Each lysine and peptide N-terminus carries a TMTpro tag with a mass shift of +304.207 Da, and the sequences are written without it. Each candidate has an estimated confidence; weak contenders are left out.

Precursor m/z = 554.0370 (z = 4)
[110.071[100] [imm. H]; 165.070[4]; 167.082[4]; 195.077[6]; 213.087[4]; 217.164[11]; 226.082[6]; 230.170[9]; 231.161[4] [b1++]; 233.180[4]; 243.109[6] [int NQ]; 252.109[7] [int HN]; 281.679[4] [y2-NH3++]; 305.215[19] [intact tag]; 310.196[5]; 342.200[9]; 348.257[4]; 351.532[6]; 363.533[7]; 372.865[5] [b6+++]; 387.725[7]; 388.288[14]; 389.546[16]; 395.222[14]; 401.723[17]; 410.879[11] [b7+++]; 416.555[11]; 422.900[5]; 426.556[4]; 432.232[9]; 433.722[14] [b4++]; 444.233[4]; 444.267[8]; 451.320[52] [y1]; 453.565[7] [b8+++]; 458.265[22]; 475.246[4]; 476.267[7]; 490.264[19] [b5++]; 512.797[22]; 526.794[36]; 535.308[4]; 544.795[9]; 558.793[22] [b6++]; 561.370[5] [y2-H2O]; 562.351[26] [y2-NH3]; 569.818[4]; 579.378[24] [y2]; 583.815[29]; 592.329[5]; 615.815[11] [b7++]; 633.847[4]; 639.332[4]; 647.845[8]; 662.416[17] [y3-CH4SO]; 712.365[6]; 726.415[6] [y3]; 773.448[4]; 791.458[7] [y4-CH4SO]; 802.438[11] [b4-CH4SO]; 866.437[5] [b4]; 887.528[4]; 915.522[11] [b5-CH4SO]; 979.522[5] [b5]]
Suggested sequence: RM(+15.99)EELHNQEM(+15.99)QK
Confidence: 99%
PTMs: oxidation on M2 and oxidation on M10 | Formula: C79[13C]14H155N23[15N]4O30S2 | Monoisotopic mass: 2212.1226 Da | Intensity explained: 52% | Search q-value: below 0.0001 | Order not fixed by the main ion series: M2-E4

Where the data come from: Organism(s): Homo sapiens. Conditions of this sample: strain: LNCaP; material: nuclear lysate. The digest was prepared with trypsin. Spectra were acquired by HCD fragmentation; the instrument was Orbitrap Exploris 480.